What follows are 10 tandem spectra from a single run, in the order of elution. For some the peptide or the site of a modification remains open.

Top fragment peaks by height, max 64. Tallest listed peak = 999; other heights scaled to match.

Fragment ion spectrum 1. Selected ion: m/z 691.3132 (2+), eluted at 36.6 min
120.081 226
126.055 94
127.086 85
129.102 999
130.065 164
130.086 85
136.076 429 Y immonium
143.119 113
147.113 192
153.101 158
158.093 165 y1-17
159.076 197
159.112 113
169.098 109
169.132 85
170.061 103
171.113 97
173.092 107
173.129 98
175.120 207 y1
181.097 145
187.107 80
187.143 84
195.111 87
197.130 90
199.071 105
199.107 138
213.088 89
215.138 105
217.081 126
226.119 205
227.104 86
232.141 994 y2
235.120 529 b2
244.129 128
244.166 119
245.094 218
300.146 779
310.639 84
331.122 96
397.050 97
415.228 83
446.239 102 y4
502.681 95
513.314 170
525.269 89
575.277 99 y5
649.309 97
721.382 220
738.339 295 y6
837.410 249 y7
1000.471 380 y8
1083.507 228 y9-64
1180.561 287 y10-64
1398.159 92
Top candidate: HPM(+15.99)YVYEVDGR - 99%
PTMs: oxidation on M3
Precursor error: -1.0 ppm
Intensity explained: 37%
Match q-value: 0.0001
Order taken from the database: H1-P2, V8-D9

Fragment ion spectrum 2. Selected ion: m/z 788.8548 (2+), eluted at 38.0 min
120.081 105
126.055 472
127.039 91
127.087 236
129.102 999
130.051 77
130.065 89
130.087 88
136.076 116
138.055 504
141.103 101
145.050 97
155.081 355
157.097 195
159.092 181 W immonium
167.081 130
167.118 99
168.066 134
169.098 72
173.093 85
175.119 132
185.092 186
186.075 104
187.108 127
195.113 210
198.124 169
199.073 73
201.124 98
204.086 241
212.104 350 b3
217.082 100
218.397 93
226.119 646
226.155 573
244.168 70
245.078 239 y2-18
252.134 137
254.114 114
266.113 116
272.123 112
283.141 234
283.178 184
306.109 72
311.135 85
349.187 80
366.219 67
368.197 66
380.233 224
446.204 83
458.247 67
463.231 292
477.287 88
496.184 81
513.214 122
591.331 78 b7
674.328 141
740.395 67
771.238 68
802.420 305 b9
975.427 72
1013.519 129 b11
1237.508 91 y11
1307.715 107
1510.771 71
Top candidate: GGPKPPGPNPNWDED - 75%

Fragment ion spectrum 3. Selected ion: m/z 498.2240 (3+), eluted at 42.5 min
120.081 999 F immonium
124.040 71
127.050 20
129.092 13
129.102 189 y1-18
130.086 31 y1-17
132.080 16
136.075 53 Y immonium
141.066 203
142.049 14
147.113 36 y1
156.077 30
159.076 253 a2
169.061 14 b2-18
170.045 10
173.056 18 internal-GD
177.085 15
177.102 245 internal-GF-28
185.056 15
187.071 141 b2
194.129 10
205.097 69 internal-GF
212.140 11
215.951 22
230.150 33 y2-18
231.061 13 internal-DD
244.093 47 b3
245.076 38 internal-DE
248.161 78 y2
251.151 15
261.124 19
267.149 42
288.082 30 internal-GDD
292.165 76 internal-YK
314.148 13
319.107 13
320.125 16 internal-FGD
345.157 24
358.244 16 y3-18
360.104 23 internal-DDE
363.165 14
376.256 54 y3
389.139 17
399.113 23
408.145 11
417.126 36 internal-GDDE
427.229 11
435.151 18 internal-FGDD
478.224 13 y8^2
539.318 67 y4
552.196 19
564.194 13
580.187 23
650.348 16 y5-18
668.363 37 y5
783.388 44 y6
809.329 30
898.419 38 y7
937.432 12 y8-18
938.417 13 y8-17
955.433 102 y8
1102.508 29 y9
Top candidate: GEGFFGDDEYKTK - 99%
PTMs: none
Precursor error: -1.1 ppm
Intensity explained: 80%
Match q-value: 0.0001
Order taken from the database: G1-E2

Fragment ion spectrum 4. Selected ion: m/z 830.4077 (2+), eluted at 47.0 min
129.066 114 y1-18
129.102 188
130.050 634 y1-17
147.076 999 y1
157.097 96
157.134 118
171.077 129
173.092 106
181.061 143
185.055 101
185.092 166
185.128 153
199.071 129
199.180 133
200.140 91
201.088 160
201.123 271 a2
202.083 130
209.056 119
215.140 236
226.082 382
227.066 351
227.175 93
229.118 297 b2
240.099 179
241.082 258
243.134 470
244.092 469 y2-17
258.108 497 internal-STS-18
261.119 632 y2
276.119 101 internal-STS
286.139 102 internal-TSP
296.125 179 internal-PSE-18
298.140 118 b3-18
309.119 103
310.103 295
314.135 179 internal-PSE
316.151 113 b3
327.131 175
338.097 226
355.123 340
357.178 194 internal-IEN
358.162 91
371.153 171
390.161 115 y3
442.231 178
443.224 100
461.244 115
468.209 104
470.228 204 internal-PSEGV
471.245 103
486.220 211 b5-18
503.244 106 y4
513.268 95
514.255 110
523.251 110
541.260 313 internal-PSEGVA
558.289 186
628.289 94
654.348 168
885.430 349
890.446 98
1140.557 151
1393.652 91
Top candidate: VESTSPSEGVAIIENQ - 90%
PTMs: none
Precursor error: +0.6 ppm
Intensity explained: 44%
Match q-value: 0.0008
Order taken from the database: V1-E2, T4-I12

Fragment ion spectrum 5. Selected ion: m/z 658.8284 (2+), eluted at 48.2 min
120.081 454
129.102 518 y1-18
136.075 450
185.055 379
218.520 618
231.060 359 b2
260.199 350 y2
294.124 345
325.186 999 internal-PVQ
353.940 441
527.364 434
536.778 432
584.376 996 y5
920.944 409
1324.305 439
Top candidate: DDTQSWPVQIK - 85%
PTMs: none
Precursor error: +1.1 ppm
Intensity explained: 42%
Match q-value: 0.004
Order taken from the database: T3-W6, P7-Q9, I10-K11

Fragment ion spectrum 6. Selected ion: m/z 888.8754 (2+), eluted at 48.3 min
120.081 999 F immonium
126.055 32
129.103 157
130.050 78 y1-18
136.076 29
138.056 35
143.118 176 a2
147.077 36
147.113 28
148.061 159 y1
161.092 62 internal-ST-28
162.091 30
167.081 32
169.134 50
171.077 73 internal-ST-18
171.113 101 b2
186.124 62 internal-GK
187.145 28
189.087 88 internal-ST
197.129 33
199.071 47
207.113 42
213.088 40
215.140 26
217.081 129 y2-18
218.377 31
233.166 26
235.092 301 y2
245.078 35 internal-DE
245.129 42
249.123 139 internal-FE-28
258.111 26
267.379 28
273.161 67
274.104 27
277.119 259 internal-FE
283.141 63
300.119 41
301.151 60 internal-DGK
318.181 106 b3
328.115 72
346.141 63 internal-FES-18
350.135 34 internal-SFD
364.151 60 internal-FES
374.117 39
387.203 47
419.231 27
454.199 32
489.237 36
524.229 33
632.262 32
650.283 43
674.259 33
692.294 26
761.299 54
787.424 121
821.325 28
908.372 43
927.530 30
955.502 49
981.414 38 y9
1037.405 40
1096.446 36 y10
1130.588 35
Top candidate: GLFESFDGKDEESTSE - 50%

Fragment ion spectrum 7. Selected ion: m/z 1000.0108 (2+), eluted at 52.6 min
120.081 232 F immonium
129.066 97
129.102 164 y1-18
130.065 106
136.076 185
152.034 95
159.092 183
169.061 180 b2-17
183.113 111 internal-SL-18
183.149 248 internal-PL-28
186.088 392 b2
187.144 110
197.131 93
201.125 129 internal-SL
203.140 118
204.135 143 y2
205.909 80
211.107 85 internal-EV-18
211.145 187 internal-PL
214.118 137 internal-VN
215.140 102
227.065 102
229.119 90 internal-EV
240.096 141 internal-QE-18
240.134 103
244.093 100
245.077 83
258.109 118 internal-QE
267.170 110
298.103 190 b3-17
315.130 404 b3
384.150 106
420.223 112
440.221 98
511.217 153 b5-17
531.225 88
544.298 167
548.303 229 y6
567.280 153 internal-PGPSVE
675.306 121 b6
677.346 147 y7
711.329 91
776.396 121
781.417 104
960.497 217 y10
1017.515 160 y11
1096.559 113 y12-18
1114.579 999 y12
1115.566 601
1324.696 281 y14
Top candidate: GQEVNFPLPGPSVEGSLSGK - 90%
PTMs: none
Precursor error: +0.6 ppm
Intensity explained: 64%
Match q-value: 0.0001
Order taken from the database: G1-Q2, V4-F6, P7-L8, P11-V13, G15-S18, G19-K20

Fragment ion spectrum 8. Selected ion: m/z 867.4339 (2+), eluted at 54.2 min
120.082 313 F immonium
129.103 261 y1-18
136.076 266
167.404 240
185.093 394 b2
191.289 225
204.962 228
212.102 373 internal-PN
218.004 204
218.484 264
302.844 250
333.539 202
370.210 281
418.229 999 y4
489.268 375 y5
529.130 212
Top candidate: SPNVELLDTFEAPSSK - 60%

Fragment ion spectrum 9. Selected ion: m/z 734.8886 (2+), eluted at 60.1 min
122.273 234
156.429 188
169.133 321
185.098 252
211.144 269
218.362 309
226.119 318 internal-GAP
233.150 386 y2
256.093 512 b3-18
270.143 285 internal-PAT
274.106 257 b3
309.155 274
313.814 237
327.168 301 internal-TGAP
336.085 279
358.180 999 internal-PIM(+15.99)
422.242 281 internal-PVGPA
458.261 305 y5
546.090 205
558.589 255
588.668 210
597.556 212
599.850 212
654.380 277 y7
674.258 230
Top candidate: DTGAPIM(+15.99)IPVGPATL - 75%

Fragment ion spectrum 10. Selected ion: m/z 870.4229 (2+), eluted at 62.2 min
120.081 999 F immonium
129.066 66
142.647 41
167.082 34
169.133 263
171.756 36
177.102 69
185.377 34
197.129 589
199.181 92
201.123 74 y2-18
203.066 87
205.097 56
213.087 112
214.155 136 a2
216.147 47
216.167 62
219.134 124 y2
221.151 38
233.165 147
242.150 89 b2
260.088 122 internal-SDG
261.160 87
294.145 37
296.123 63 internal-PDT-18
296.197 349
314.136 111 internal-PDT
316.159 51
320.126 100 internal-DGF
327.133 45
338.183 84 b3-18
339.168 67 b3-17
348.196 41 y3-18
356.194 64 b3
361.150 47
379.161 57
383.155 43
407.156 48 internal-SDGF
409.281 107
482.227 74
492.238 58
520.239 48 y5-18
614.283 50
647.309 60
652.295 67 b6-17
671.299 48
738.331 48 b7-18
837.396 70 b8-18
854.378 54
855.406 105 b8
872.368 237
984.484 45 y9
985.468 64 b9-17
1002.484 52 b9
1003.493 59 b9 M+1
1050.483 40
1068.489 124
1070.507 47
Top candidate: QINPDTSVFLSDGFLS - 75%

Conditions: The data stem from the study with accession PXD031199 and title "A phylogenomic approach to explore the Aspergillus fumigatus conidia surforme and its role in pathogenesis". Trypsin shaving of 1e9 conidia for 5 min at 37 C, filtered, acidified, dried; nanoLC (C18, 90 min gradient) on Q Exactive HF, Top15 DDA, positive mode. Sample details: material: conidial surface peptides (trypsin shaving); medium: potato dextrose agar. Cleaved with trypsin. For these measurements the instrument was Q Exactive HF.